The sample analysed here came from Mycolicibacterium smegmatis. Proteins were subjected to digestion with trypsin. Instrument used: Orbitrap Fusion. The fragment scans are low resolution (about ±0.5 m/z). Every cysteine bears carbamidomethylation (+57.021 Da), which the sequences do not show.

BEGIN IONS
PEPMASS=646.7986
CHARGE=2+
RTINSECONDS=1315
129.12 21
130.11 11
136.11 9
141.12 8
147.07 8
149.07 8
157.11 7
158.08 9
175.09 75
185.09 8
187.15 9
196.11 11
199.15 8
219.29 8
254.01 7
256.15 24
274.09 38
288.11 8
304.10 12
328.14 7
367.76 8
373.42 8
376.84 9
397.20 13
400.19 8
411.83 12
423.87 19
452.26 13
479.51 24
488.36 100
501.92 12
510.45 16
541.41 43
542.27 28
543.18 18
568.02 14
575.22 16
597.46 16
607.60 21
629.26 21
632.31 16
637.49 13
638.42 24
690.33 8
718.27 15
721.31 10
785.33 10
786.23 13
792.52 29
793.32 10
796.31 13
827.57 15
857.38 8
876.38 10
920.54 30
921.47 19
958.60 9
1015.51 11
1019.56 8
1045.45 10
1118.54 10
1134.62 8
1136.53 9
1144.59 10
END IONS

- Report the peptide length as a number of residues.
  A total of 11 residues.

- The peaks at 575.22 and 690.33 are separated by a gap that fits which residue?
  Here the gap is 115.11, a match for aspartate (D) with its residue mass of 115.03.

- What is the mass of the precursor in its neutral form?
  1291.583 Da, calculated as (m/z − 1.00728) × 2.

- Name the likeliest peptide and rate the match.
  MADERDASIER
Confidence: firm

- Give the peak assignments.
  157.11,y1-H2O+
158.08,y1-NH3+
175.09,y1+ or a2+
185.09,b2-H2O+
288.11,y5++
304.10,y2+
400.19,y3-NH3+
423.87,y7++
488.36,y8++
575.22,y5+
690.33,y6+
718.27,b6+
876.38,b8+
1118.54,b10+
1144.59,y10-NH3+

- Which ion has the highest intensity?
  The ion y8++ accounts for m/z 488.36: the last 8 residues (ERDASIER), charge 2+.

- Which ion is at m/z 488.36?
  The ion at m/z 488.36 is y8++, corresponding to the last 8 residues (ERDASIER), charge 2+.